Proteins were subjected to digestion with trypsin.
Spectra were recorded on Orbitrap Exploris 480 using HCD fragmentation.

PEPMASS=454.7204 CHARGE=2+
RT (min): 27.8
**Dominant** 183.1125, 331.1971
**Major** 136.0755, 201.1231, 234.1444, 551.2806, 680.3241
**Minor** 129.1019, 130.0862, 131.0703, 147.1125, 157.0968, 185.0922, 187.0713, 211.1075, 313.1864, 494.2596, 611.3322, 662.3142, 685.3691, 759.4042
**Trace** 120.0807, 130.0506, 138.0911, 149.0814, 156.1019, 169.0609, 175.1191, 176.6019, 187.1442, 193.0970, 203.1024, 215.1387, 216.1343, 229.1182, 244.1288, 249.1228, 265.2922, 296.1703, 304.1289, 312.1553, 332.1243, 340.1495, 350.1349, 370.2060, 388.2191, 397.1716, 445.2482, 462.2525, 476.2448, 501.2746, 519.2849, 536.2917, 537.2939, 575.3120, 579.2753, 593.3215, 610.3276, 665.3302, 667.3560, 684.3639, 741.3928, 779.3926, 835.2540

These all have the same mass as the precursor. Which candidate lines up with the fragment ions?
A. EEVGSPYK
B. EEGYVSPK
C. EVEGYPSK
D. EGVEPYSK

Answer C: EVEGYPSK. Matched b and y ions per candidate: 4 for A, 4 for B, 8 for C and 6 for D.

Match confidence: 99%
Peak annotations:
mz,ion
129.1019,y1-H2O
130.0862,y1-NH3
136.0755,Imm-Y
147.1125,y1
157.0968,internal PS-CO
169.0609,internal EG-H2O
185.0922,internal PS
187.0713,internal EG
201.1231,a2
211.1075,b2-H2O
216.1343,y2-H2O
229.1182,b2
234.1444,y2
313.1864,y3-H2O
331.1971,y3
332.1243,internal EGY-H2O
340.1495,b3-H2O
350.1349,internal EGY
397.1716,b4-H2O
476.2448,y4-H2O
494.2596,y4
551.2806,y5
662.3142,y6-H2O
680.3241,y6
779.3926,y7